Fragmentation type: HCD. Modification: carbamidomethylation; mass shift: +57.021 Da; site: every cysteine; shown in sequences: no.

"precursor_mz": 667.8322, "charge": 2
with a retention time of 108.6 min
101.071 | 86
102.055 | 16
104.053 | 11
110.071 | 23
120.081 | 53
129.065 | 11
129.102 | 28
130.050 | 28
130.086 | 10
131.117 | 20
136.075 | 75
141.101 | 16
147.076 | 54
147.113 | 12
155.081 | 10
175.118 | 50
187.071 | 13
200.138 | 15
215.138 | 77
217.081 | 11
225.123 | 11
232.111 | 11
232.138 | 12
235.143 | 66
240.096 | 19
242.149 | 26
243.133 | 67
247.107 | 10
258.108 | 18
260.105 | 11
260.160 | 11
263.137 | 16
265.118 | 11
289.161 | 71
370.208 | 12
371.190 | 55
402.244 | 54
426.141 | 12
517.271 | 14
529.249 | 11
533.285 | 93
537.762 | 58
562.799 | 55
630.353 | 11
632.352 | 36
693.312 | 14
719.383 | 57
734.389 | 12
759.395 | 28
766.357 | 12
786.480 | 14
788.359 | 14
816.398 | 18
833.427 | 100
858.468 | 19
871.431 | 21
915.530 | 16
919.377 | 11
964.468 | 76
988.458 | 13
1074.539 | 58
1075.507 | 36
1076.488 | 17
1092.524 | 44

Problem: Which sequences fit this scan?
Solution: {"LEQMNSVMLGGR": 0.99}

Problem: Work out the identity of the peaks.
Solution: Imm-Q 101.071, Imm-E 102.055, Imm-M 104.053, y1 175.118, a2 215.138, b2-18 225.123, internal-QM-28 232.111, y2 232.138, internal-EQ-18 240.096, b2 243.133, internal-EQ 258.108, internal-QM 260.105, y3 289.161, b3 371.190, y4 402.244, y5 533.285, y10-18^2 537.762, y6 632.352, y7 719.383, y8-17 816.398, y8 833.427, y9 964.468, y10-17 1075.507, y10 1092.524

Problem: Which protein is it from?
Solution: Poly(U)-binding-splicing factor PUF60 (PUF60, Q9UHX1), residues 187 to 198.

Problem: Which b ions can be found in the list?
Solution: b2 and b3.

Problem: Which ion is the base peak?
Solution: It is y8 at m/z 833.427: the last 8 residues (NSVMLGGR), charge 1+.